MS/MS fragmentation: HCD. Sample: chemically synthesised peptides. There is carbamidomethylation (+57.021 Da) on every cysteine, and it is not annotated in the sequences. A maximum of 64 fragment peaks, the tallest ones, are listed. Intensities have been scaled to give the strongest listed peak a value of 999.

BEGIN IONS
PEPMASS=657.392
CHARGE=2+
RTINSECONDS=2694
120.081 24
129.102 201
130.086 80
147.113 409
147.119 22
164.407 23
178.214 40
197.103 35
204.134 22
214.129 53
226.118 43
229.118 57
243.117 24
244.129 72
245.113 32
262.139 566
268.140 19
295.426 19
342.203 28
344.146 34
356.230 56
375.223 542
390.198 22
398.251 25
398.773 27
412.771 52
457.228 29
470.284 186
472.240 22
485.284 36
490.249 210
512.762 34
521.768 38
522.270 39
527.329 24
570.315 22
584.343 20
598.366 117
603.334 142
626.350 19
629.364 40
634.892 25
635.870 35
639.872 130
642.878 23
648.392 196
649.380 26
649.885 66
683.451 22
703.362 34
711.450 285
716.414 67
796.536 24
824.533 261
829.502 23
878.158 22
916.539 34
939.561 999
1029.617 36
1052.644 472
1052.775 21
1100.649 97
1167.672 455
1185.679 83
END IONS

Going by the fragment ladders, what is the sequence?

Precursor m/z = 657.392, charge = 2+, neutral mass = 1312.769 Da.

y-ion series, C-terminus onward, starting at 19.018 (water plus a proton):
y1 147.113: +128.095 = K
y2 262.139: +115.026 = D
y3 375.223: +113.084 = L/I
y4 490.249: +115.026 = D
y5 603.334: +113.085 = L/I
y6 716.414: +113.080 = L/I
y7 829.502: +113.088 = L/I
y8 916.539: +87.037 = S
y9 1029.617: +113.078 = L/I
y10 1100.649: +71.032 = A
Taking the last y ion from MH+ leaves 213.13 = a gap that fits G + R, or N + V (order open)

b ladder from the N-terminus, baseline proton = 1.007:
b2 214.129: +213.122 = a gap that fits G + R, or N + V (order open)
b4 398.251: +184.122 = a gap that fits A + L/I (order open)
b5 485.284: +87.033 = S
b6 598.366: +113.082 = L/I
b7 711.450: +113.084 = L/I
b8 824.533: +113.083 = L/I
b9 939.561: +115.028 = D
b10 1052.644: +113.083 = L/I
b11 1167.672: +115.028 = D
From the last b ion up to MH+ less water: 128.09 = K

From these steps alone: (213.122 Da)ALSLLLDLDK. Read L as L or I.

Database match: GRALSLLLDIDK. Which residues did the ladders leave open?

GR accounts for the 213.122 gap (calc. 213.123).
The whole peptide comes to 1312.771 Da, against 1312.769 measured.

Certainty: 0.99
Fragment annotation:
y1	147.113
y2	262.139
y3	375.223
y4	490.249
y5	603.334
y6	716.414
y7	829.502
y8	916.539
y9	1029.617
y10	1100.649
b2	214.129
b4	398.251
b5	485.284
b6	598.366
b7	711.450
b7++	356.230
b8	824.533
b8++	412.771
b9	939.561
b9++	470.284
b10	1052.644
b11	1167.672
b11++	584.343
y1-H2O	129.102
y1-NH3	130.086
y2-H2O	244.129
y2-NH3	245.113
y4-H2O	472.240
b2-NH3	197.103
b3-NH3	268.140
a7	683.451
a8	796.536
p-H2O++	648.392
internal-LD	229.118
internal-LLD	342.203
internal-DID	344.146
internal-LDID	457.228